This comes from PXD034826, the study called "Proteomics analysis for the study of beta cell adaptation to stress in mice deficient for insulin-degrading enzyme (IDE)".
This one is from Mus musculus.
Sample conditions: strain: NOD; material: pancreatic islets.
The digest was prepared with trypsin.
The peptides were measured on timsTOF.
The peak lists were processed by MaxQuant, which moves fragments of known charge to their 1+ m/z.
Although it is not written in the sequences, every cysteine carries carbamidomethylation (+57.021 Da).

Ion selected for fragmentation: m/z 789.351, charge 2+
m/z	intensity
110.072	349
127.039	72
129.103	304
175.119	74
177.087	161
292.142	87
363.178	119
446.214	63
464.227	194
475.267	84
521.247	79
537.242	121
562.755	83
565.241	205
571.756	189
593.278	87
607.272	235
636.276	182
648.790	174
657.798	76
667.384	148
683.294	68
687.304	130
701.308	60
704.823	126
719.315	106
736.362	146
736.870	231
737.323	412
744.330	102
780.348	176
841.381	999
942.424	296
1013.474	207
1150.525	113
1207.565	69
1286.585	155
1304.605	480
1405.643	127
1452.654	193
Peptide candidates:
* GDTPGHATPGHGGATSSA, probability 0.99
Modified residues: none
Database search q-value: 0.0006
Residues whose order the peaks leave open: G1-D2, H11-G13, S17-A18
What each peak is: 110.072: H immonium, 177.087: y2, 292.142: PGH internal, 363.178: PGHA internal, 464.227: PGHAT internal, 537.242: a6, 562.755: b13-H2O^2, 565.241: b6, 571.756: b13^2, 607.272: b14^2, 636.276: b7, 648.790: b15-H2O^2, 657.798: b15^2, 687.304: y8, 701.308: b16^2, 719.315: b8-H2O, 737.323: b8, 744.330: y9, 780.348: prec-H2O^2, 841.381: y10, 942.424: y11, 1013.474: y12, 1150.525: y13, 1207.565: y14, 1286.585: y15-H2O, 1304.605: y15, 1405.643: y16